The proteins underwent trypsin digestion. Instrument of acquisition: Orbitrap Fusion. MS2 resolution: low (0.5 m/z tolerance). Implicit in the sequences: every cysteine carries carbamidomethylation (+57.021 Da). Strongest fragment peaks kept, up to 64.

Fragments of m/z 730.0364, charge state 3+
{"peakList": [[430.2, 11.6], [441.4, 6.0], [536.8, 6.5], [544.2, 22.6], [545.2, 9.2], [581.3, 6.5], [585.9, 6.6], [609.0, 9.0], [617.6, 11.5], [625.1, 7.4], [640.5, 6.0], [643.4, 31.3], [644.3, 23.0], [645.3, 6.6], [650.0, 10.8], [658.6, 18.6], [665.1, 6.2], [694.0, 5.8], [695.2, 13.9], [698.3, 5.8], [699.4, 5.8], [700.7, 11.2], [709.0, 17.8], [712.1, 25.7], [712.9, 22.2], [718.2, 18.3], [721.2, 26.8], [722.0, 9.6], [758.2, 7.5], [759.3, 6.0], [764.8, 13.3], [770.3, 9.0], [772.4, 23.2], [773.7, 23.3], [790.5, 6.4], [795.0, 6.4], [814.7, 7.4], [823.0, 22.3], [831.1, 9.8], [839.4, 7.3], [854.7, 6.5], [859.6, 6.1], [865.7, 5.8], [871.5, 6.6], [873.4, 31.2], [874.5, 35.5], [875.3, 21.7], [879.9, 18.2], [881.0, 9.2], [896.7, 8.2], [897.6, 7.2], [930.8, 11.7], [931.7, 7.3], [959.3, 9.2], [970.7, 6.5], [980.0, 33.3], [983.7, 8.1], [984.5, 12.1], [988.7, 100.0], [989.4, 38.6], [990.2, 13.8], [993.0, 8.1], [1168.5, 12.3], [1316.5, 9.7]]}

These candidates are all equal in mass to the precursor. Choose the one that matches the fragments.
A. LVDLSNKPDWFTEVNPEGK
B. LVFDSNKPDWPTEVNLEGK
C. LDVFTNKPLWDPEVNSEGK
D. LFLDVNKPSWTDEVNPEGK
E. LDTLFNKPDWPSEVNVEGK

It's A: LVDLSNKPDWFTEVNPEGK.

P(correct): 0.99
Peak assignments: 988.7 is y17^2+, 874.5 is y15^2+, 643.4 is y6, 873.4 is y8, 773.7 is b13^2+ or y13^2+, 772.4 is y7, 544.2 is y5, 823.0 is b14^2+, 658.6 is b11^2+, 879.9 is b15^2+, 709.0 is b12^2+, 1168.5 is b10, 930.8 is y16^2+, 430.2 is y4, 831.1 is y14^2+, 545.2 is y5 isotope, 770.3 is b7, 993.0 is b17^2+, 839.4 is a8, 441.4 is b4